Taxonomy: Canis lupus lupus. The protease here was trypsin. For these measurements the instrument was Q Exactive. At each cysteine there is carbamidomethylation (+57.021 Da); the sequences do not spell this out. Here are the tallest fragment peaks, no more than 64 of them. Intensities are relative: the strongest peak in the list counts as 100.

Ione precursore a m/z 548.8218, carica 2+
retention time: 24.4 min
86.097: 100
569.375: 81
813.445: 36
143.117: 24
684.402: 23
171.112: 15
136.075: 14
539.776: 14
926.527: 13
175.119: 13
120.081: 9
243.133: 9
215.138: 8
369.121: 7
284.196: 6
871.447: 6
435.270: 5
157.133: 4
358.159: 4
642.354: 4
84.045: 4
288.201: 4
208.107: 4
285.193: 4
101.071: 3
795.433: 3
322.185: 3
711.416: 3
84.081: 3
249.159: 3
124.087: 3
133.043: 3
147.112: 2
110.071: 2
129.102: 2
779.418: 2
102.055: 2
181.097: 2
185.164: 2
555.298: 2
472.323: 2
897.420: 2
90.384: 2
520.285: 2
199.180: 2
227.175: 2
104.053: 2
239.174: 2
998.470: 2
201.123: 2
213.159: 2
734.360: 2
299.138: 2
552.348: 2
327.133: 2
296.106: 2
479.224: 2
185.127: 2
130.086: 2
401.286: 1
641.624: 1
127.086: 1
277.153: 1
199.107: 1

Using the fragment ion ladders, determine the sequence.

Taking the precursor at m/z 548.8218 with its charge of 2+, we get a neutral mass of 1095.629 Da.

y series read C-terminus first; origin at water plus a proton (19.018):
y1 175.119: +156.101 = R
y2 288.201: +113.082 = L/I
y3 401.286: +113.085 = L/I
y4 472.323: +71.037 = A
y5 569.375: +97.052 = P
y6 684.402: +115.027 = D
y7 813.445: +129.043 = E
y8 926.527: +113.082 = L/I
Last y ion to whole peptide (MH+): 170.11 = a gap that could be A + V, or G + L/I

For the b series, read from the N-terminus and start from a proton (1.007):
b2 171.112: +170.105 = a gap that could be A + V, or G + L/I
b3 284.196: +113.084 = L/I

These steps get as far as <gap 170.105>LEDPALLR, leaving the gaps open. Leu and Ile weigh the same, so both are written L.

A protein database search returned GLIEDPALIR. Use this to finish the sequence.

170.105 Da is GL, whose residues add up to 170.106.
The whole peptide comes to 1095.629 Da, against 1095.629 measured.

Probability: 99%
Explained peaks: 84.045 imm(E-H2O), 86.097 imm(L/I), 102.055 imm(E), 143.117 a(2), 157.133 int. AL-CO, 171.112 b(2), 175.119 y(1), 185.127 int. AL, 199.180 int. LI-CO, 215.138 int. IE-CO, 227.175 int. LI, 243.133 int. IE, 284.196 b(3), 285.193 y(5)²⁺, 288.201 y(2), 358.159 int. IED, 401.286 y(3), 472.323 y(4), 552.348 y(5)-NH3, 569.375 y(5), 684.402 y(6), 795.433 y(7)-H2O, 813.445 y(7), 926.527 y(8)